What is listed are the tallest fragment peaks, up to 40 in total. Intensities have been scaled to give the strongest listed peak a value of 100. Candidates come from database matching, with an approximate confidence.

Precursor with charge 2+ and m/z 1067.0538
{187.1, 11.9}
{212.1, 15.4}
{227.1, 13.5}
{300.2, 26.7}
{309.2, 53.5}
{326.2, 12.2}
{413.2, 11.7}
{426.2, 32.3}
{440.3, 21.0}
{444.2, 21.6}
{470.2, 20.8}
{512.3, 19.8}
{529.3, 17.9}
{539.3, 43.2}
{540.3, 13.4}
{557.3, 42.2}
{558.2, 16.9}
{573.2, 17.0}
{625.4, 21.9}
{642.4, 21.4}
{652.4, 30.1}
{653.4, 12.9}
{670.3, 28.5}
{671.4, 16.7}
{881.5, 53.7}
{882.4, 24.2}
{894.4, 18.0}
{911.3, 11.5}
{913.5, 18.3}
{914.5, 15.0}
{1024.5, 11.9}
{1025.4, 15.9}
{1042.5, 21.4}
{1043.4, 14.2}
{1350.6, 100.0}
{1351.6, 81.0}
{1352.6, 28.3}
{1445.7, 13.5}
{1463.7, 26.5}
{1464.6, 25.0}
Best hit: none found
Observed mass: 2132.093 Da

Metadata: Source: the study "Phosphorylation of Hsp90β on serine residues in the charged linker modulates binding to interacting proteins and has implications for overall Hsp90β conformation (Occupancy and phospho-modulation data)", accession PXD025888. Organism(s): Homo sapiens. Measured on Orbitrap Fusion. The fragment scans are low resolution (about ±0.5 m/z).